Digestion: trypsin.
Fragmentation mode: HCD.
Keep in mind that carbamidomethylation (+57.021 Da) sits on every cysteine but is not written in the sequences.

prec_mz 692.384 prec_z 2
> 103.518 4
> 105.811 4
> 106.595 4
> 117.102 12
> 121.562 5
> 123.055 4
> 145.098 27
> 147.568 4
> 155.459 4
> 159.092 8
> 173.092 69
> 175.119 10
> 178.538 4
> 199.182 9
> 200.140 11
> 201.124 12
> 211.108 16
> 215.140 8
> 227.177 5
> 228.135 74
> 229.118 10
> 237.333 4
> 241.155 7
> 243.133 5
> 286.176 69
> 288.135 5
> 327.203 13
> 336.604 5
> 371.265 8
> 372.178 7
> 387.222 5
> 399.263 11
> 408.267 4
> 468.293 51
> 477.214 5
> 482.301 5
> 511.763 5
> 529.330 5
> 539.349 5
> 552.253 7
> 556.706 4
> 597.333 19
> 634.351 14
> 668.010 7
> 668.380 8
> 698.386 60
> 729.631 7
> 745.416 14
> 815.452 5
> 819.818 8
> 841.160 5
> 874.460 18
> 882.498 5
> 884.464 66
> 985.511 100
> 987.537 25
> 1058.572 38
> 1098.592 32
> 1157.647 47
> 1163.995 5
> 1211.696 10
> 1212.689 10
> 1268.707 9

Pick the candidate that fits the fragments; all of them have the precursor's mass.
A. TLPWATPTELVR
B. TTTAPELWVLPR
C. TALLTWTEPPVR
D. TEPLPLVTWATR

Choice C, TALLTWTEPPVR.

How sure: 99%
Annotation:
  145.098 a2
  159.092 Imm-W
  173.092 b2
  175.119 y1
  199.182 internal LL-CO
  215.140 internal LT
  227.177 internal LL
  286.176 b3
  288.135 internal TW
  371.265 a4
  399.263 b4
  468.293 y4
  482.301 b5-H2O
  597.333 y5
  668.380 b6-H2O
  698.386 y6
  884.464 y7
  985.511 y8
  1098.592 y9
  1211.696 y10
  1212.689 y10 13C